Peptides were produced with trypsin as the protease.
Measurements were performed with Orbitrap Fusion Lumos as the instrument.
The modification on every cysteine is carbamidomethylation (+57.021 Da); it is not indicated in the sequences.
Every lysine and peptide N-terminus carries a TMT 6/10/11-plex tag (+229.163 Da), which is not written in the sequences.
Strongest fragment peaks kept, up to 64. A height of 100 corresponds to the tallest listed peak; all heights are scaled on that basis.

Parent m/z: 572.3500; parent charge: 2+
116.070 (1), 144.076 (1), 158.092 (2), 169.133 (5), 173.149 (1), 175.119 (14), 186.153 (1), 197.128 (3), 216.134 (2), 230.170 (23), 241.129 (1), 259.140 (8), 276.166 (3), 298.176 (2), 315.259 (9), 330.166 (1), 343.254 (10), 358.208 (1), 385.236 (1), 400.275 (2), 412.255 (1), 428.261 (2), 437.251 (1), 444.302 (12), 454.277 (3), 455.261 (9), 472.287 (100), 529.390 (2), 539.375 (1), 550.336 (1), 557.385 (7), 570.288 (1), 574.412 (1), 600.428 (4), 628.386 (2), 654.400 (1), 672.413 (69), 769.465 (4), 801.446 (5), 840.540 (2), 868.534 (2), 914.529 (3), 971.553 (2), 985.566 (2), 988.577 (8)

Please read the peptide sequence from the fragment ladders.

Taking the precursor at m/z 572.3500 with its charge of 2+, we get a neutral mass of 1142.685 Da.

y series | from C-terminus | start H2O + H+ (19.018):
y1 175.119: +156.101 = R
y2 276.166: +101.047 = T
y4 472.287: +196.121 = possibly P + V (order not shown)
y? 801.446: +329.159 = an unread stretch
Last y ion to MH+: 342.25 = L/I with the terminal +229.16

From the N-terminus, the b series, with one proton (1.007) as its origin:
b1 343.254: +342.247 = L/I with the terminal +229.16
b2 444.302: +101.048 = T
b3 557.385: +113.083 = L/I
b4 672.413: +115.028 = D
b5 769.465: +97.052 = P
b6 868.534: +99.069 = V
Whole peptide (MH+, less water) minus the last b ion: 257.15 = possibly R + T (order not shown)

The matched sequence, ITIDPVTR, has a theoretical mass of 1142.686 Da. Caveat: nothing in these steps tells L from I.

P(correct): 99%
What each peak is: y1+ at 175.119 | y2+ at 276.166 | y4+ at 472.287 | y7+ at 801.446 | b1+ at 343.254 | b2+ at 444.302 | b3+ at 557.385 | b4+ at 672.413 | b5+ at 769.465 | b6+ at 868.534 | y1-NH3+ at 158.092 | y2-NH3+ at 259.140 | y3-NH3+ at 358.208 | y4-H2O+ at 454.277 | y4-NH3+ at 455.261 | y5-NH3+ at 570.288 | b3-H2O+ at 539.375 | b4-H2O+ at 654.400 | a1+ at 315.259 | a3+ at 529.390 | a6+ at 840.540 | int(PV-CO) at 169.133 | int(PV) at 197.128 | int(PVT) at 298.176 | int(TID) at 330.166 | intact tag at 230.170